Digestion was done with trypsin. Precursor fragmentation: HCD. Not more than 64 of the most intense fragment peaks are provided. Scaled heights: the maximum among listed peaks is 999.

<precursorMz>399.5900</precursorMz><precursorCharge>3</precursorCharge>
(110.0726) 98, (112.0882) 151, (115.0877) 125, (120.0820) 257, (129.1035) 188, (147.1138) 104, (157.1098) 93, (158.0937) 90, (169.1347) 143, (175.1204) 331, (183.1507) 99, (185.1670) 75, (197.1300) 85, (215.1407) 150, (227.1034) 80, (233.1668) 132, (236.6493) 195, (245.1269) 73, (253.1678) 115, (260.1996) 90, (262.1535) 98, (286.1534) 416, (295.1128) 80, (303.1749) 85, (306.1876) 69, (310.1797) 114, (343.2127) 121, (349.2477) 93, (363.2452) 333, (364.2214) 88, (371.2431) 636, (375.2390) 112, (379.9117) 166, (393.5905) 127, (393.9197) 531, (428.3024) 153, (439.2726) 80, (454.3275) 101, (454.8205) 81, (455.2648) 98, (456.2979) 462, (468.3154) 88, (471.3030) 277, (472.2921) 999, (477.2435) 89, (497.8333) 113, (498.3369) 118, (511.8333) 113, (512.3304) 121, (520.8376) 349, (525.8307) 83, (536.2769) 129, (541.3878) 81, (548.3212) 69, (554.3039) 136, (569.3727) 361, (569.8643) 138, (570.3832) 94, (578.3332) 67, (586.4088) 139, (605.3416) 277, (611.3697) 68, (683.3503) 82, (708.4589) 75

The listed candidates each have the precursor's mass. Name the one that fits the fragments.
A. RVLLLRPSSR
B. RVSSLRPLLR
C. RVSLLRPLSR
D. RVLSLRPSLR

C, peptide RVSLLRPLSR. Count the b and y ions that match: 6 for A, 6 for B, 13 for C and 11 for D.

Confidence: 90%
Fragment assignments:
* 175.12 = y1
* 262.15 = y2
* 375.24 = y3
* 472.29 = y4
* 236.65 = y4 2+
* 371.24 = y6 2+
* 471.30 = y8 2+
* 520.84 = y9 2+
* 343.21 = b3
* 456.30 = b4
* 363.25 = b6 2+
* 468.32 = b8 2+
* 511.83 = b9 2+
* 157.11 = y1-H2O
* 158.09 = y1-NH3
* 245.13 = y2-NH3
* 455.26 = y4-NH3
* 611.37 = y5-NH3
* 306.19 = y5-NH3 2+
* 120.08 = b2-NH3 2+
* 439.27 = b4-NH3
* 708.46 = b6-NH3
* 428.30 = a4
* 393.59 = precursor-H2O 3+
* 393.92 = precursor-NH3 3+
* 112.09 = immonium R-NH3
* 512.33 = b9 2+ isotope